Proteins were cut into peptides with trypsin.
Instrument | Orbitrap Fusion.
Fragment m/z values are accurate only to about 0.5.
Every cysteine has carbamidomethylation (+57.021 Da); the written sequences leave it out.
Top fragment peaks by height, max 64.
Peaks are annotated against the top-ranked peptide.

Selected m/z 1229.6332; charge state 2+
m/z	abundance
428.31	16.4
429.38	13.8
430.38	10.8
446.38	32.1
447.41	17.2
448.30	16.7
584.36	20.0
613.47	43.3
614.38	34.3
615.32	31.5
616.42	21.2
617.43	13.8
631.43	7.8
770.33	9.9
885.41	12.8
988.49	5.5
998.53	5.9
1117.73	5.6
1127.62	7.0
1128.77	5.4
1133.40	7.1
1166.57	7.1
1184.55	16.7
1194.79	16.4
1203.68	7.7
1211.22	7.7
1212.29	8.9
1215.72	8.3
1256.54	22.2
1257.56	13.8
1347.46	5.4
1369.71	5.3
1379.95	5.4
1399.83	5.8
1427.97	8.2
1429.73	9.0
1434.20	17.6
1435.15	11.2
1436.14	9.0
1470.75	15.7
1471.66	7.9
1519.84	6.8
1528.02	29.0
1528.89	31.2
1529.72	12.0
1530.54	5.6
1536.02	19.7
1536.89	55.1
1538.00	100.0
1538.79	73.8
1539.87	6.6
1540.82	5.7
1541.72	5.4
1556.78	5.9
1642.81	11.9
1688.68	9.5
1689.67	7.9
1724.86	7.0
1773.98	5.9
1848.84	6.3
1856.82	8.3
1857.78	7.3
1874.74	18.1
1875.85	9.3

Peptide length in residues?
It contains 22 residues.

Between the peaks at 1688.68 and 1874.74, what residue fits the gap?
With a residue mass of 186.08, tryptophan (W) matches the gap of 186.06.

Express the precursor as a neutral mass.
Evaluating 2 × (m/z − 1.00728) gives 2457.252 Da.

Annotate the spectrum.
{"y5": 584.36, "y6": 770.33, "y7": 885.41, "b10": 988.49, "y8": 998.53, "y9": 1127.62, "y9+i": 1128.77, "b12-H2O": 1184.55, "y10": 1256.54, "y10+i": 1257.56, "y11": 1369.71, "y12": 1470.75, "y12+i": 1471.66, "b15-NH3": 1556.78, "y14": 1642.81, "b16": 1688.68, "b16+i": 1689.67, "y15": 1773.98, "b17-H2O": 1856.82, "b17": 1874.74, "b17+i": 1875.85}

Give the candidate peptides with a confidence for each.
AINTVDAMTATIEEIDWPVLQK, 0.99

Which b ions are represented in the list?
b10, b16 and b17.

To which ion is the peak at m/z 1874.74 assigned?
You are looking at b17 at m/z 1874.74, which corresponds to the first 17 residues (AINTVDAMTATIEEIDW), charge 1+.